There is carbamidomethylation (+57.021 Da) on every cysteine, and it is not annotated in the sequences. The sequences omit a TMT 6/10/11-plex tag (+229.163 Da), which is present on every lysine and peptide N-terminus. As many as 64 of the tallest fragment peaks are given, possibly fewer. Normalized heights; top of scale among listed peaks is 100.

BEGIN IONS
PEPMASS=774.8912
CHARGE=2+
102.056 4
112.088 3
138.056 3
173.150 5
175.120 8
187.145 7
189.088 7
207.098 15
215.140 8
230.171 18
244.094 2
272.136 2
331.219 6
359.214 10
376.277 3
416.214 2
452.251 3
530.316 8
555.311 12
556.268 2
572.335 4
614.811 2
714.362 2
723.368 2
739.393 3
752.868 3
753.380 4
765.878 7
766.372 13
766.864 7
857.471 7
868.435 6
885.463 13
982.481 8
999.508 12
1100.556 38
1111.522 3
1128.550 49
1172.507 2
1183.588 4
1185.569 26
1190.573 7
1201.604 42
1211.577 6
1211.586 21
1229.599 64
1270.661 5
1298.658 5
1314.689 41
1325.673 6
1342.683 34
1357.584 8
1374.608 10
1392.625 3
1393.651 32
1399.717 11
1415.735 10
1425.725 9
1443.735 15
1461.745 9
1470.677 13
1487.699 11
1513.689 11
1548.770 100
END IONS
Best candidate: EGRPSENETLTS (secure)
Modified residues: only the fixed ones
Formula: C60[13C]4H106N17[15N]O26
Theoretical neutral mass: 1547.7630 Da
Matched intensity: 71%
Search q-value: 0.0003
Protein match: Polyribonucleotide nucleotidyltransferase (pnp, Q0KCT4)
Species: Cupriavidus necator
Precursor neutral mass: 1547.768 Da
Cleavage: one end was not made by the enzyme
Peak annotations:
207.10,y(2)
1190.57,y(11)
359.21,b(1)
572.34,b(3)
885.46,b(6)
999.51,b(7)
1128.55,b(8)
1229.60,b(9)
1342.68,b(10)
1443.74,b(11)
189.09,y(2)-H2O
555.31,b(3)-NH3
739.39,b(5)-NH3
868.44,b(6)-NH3
982.48,b(7)-NH3
1111.52,b(8)-NH3
556.27,b(8)-NH3 2+
1211.59,b(9)-H2O
1425.73,b(11)-H2O
331.22,a(1)
857.47,a(6)
1100.56,a(8)
1201.60,a(9)
1314.69,a(10)
1415.74,a(11)
765.88,p-H2O 2+
766.37,p-NH3 2+
1548.77,p
102.06,imm(E)
112.09,imm(R-NH3)
230.17,tag ion

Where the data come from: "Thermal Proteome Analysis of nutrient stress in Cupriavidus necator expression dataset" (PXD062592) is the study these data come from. organism=Cupriavidus necator H16. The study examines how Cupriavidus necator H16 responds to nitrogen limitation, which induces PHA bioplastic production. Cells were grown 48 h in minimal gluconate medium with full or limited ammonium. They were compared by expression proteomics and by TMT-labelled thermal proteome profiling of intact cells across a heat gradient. Conditions of this sample: strain: H16; material: cells. Proteolysis: trypsin. Acquisition instrument: Q Exactive. These are deconvoluted peaks, so an ion of higher charge, the precursor included, can appear at its 1+ m/z.